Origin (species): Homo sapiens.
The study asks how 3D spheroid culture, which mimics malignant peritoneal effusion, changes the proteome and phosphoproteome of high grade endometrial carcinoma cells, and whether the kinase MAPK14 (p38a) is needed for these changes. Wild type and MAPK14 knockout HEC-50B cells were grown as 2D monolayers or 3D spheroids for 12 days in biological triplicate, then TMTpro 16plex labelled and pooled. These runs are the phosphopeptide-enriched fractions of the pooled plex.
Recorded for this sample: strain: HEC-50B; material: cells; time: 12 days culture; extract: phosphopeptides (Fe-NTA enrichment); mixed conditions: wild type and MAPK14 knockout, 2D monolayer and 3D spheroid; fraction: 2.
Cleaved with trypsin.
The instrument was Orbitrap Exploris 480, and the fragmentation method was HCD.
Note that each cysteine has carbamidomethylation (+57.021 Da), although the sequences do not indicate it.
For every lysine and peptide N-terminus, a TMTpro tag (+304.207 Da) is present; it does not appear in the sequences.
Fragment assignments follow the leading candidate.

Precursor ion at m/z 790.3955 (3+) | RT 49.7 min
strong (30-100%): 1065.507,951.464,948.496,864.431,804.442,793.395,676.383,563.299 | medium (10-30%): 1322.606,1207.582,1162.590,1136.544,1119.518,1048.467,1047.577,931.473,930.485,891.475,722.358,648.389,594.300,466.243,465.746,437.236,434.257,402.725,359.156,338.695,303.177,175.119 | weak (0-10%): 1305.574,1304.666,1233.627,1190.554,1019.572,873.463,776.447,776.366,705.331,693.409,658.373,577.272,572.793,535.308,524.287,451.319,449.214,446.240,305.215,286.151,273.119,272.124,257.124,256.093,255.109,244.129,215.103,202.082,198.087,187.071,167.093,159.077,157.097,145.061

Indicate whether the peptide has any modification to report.
No, nothing to report.

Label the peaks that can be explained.
- y1 +R, 175.119
- y2 +Q, 303.177
- y3 +Y, 466.243
- y4 +Q, 594.300
- y5 +Q, 722.358
- y6 +A, 793.395
- y7 +A, 864.431
- y8 +S, 951.464
- y9 +N, 1065.507
- y10 +A, 1136.544
- y11 +A, 1207.582
- y12 +D, 1322.606
- b1 +E, 434.257
- b2 +E, 563.299
- b3 +L, 676.383
- b4 +Q, 804.442
- b5 +S, 891.475
- b6 +G, 948.496
- b8 +VD, 1162.590
- b9 +A, 1233.627
- b10 +A, 1304.666
- y2-NH3, 286.151
- y3-NH3, 449.214
- y4-NH3, 577.272
- y5-NH3, 705.331
- y6-NH3, 776.366
- y10-NH3, 1119.518
- y11-NH3, 1190.554
- y12-NH3, 1305.574
- b3-H2O, 658.373
- b5-H2O, 873.463
- b6-H2O, 930.485
- b6-NH3, 931.473
- a2, 535.308
- a3, 648.389
- a4, 776.447
- internal SG, 145.061
- internal GV, 157.097
- internal SA, 159.077
- internal DA, 187.071
- internal NS, 202.082
- internal VD, 215.103
- internal SGV, 244.129
- internal QSG-H2O, 255.109
- internal QQ, 257.124
- internal GVD, 272.124
- internal QSG, 273.119
- internal SGVD, 359.156
- whole tag, 305.215

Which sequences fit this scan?
EELQSGVDAANSAAQQYQR
Certainty: very strong, 99%
Other possibilities: none found

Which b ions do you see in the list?
b1, b2, b3, b4, b5, b6, b8, b9 and b10.

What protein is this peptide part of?
Ras GTPase-activating-like protein IQGAP1 (IQGAP1, P46940), residues 369 to 387.

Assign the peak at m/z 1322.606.
m/z 1322.606 = y12; the last 12 residues (DAANSAAQQYQR), charge 1+.